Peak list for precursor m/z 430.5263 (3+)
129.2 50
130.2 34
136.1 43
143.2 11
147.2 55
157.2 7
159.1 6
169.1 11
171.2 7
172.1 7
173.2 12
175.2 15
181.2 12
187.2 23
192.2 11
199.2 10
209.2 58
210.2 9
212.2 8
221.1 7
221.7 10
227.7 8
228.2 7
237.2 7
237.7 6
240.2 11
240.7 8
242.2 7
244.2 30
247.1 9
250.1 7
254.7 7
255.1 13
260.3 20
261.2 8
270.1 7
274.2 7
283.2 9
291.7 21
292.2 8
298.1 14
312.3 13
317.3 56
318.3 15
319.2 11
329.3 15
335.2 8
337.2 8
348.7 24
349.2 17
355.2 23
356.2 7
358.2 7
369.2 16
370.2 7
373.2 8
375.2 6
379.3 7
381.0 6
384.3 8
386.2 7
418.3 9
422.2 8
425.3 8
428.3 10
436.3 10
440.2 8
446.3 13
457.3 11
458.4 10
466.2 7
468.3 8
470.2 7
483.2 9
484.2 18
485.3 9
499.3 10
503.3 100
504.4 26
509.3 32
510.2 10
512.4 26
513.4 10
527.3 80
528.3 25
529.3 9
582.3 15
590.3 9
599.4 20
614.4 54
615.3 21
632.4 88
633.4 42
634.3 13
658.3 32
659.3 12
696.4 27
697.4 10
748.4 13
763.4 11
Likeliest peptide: AHC(+57.02)TGMEGEGLK
Conf.: 99%
Modifications: carbamidomethylation on C3 | Elemental formula: C51H84N16O19S2 | Monoisotopic mass: 1288.5540 Da | Precursor mass error: +2.4 ppm | Bonds covered: 10 of 11 | Species: Nitrosopumilus maritimus | Neutral mass: 1288.557 Da | Order taken from the database: A1-H2
Explained peaks:
129.2  y1-H2O
147.2  y1
159.1  y3 2+
181.2  a2
209.2  b2
242.2  y2-H2O
260.3  y2
317.3  y3
369.2  b3
428.3  y4-H2O
446.3  y4
470.2  b4
503.3  y5
504.4  y5 13C
509.3  b5-H2O
510.2  b5-H2O 13C
527.3  b5
528.3  b5 13C
632.4  y6
633.4  y6 13C
658.3  b6
659.3  b6 13C
763.4  y7

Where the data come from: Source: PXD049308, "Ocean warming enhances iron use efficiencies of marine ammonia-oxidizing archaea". Sample origin: Nitrosopumilus maritimus SCM1. The study asks how growth temperature and iron availability interact to shape iron requirements and iron use efficiency in the marine ammonia-oxidizing archaeon Nitrosopumilus maritimus SCM1. Cultures were grown at 23, 27 and 32 °C under low-iron (250 nM) and high-iron (1.25 µM) conditions, and whole-cell proteomes were compared. Sample details: strain: SCM1; material: whole cells; medium: trace metal clean medium with 1 mM ammonia. The proteins underwent trypsin digestion. The data come from Orbitrap Fusion. Fragment m/z values are accurate only to about 0.5.